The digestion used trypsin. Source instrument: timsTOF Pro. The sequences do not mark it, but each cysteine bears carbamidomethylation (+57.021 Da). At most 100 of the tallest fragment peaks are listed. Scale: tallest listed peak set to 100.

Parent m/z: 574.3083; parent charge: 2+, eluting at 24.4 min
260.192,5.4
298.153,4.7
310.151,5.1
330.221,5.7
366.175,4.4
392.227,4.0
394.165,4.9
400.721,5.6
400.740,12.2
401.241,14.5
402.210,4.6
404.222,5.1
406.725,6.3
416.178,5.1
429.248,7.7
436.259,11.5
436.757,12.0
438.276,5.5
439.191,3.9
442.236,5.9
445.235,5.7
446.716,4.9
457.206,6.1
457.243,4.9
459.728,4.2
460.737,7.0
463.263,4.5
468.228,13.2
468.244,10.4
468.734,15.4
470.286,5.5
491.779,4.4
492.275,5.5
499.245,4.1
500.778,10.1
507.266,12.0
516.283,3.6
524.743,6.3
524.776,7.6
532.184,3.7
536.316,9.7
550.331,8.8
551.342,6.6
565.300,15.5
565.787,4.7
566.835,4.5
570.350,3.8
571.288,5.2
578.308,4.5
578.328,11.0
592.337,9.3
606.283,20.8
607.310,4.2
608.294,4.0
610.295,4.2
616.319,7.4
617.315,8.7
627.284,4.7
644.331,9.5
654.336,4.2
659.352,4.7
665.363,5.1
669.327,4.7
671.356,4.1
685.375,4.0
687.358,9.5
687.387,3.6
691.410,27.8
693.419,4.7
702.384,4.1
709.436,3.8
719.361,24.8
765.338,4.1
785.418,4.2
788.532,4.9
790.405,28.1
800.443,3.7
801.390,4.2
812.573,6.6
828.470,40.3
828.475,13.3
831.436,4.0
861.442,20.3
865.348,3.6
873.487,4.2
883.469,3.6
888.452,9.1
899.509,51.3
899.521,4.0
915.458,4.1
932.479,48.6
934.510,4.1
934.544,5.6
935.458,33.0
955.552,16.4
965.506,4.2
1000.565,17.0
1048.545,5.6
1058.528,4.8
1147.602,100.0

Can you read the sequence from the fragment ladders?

Charge 2+ and m/z 574.3083 put the neutral mass of the precursor at 1146.602 Da.

Here is the y series, read from the C-terminus and starting from water plus a proton (19.018):
y? 457.206: +438.188 = residues left unassigned
y? 935.458: +478.252 = residues left unassigned
y? 1048.545: +113.087 = L/I
Delta (MH+ - last y): 99.06 = V

Series: b; read from: N-terminus; start: a proton (1.007):
b? 578.328: +577.321 = residues left unassigned
b? 691.410: +113.082 = L/I
b? 828.470: +137.060 = H
b? 899.509: +71.039 = A
b? 1000.565: +101.056 = T
Step from the final b ion to the whole peptide (MH+ - H2O): 129.03 = E

The complement of y 935.458 lies 365.17 from b 578.328: residues left unassigned

Together the steps give VL[365.17 Da]LHATE, with each open stretch written as its mass. I and L are not distinguished.

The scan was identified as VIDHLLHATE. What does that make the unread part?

The gap of 365.17 is DHL, calculated 365.170.
Its calculated mass is 1146.603 Da, and the precursor gives 1146.602.

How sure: very strong
Peak annotations: 310.151 [internal HAT], 366.175 [internal IDH], 439.191 [y4-H2O], 457.206 [y4], 468.228 [y8++], 468.734 [y8++ isotope], 491.779 [b9-H2O++], 500.778 [b9++], 524.776 [y9++], 550.331 [a5], 565.300 [parent-H2O++], 565.787 [parent-NH3++], 578.328 [b5], 665.363 [y6-H2O], 691.410 [b6], 828.470 [b7], 899.509 [b8], 935.458 [y8], 1000.565 [b9], 1048.545 [y9], 1147.602 [parent]